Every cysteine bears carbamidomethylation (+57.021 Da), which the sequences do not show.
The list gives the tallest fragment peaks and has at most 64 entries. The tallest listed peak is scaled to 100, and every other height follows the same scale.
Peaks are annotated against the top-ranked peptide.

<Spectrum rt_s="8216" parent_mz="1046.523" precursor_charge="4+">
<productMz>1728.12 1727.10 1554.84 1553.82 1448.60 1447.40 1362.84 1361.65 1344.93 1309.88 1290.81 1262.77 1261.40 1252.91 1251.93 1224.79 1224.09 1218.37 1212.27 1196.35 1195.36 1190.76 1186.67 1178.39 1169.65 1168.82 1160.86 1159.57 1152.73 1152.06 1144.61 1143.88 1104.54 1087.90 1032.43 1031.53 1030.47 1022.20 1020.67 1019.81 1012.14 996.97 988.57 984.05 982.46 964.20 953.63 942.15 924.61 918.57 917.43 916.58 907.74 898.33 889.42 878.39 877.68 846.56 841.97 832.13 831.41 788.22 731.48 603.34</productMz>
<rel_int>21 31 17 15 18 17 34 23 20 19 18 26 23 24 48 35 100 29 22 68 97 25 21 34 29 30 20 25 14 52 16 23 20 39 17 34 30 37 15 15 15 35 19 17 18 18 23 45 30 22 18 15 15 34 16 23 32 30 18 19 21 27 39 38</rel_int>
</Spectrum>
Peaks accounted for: y4 (603.34), y5 (731.48), y14²⁺ (831.41), y6 (846.56), y22³⁺ (877.68), b16²⁺ (898.33), y7 (917.43), y15²⁺ (924.61), y16²⁺ (988.57), y8 (1030.47), y18²⁺ (1087.90), b20²⁺ (1104.54), y29³⁺ (1144.61), y19²⁺ (1152.06), y9 (1159.57), b21²⁺ (1168.82), y20²⁺ (1195.36), y21²⁺ (1251.93), y32³⁺ or b22²⁺ (1261.40), y10 (1290.81), b12 (1309.88), y11 (1361.65), b26²⁺ (1447.40), b14 (1553.82), b14 isotope (1554.84), b31²⁺ (1727.10)
Plausible peptides:
- VTNSITHNISQNEDKISQVVQWSNVAMEIADKWQNR	0.99
PTMs: none | Calculated mass: 4182.0553 Da | Cleavages seen: 18 of 35 | From protein: UPF0478 protein SAV1739 (SAV1739, Q99TC5) | Taxon: Staphylococcus aureus | Neutral mass: 4182.063 Da

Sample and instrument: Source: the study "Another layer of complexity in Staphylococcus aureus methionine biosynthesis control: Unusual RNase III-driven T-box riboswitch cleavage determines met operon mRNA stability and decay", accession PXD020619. Sample from Staphylococcus aureus subsp. aureus str. Newman. Protease for the digest: trypsin. Spectra were acquired by CID fragmentation. Expect fragment mass errors of up to 0.5 m/z.